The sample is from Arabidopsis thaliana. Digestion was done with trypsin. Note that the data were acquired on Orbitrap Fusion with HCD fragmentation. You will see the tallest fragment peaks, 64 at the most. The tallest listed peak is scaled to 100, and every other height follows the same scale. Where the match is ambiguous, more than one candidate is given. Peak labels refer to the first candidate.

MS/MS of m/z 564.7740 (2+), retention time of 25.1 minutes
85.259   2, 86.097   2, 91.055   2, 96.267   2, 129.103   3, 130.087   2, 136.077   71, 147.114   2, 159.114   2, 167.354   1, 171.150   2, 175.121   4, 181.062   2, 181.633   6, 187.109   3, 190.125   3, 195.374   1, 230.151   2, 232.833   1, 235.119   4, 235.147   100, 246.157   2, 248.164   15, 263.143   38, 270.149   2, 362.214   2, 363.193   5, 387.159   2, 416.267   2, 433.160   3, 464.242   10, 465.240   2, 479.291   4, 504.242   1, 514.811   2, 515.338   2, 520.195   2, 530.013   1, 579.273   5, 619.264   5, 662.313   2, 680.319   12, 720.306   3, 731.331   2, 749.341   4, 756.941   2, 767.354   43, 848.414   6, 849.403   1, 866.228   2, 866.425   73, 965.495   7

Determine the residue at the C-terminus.
Lysine (K)

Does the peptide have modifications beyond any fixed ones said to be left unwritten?
No.

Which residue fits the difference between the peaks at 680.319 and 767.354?
Observed 87.035, residue mass 87.032, matched to serine (S).

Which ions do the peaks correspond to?
147.114 -> y1 +K, 248.164 -> y2 +T, 363.193 -> y3 +D, 464.242 -> y4 +T, 579.273 -> y5 +D, 680.319 -> y6 +T, 767.354 -> y7 +S, 866.425 -> y8 +V, 965.495 -> y9 +V, 263.143 -> b2 +YV, 362.214 -> b3 +V, 129.103 -> y1-H2O, 130.087 -> y1-NH3, 230.151 -> y2-H2O, 662.313 -> y6-H2O, 749.341 -> y7-H2O, 848.414 -> y8-H2O, 849.403 -> y8-NH3, 235.147 -> a2, 159.114 -> internal VS-CO, 187.109 -> internal VS, 433.160 -> internal TDTD, 136.077 -> immonium Y

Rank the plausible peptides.
YVVSTDTDTK (0.99)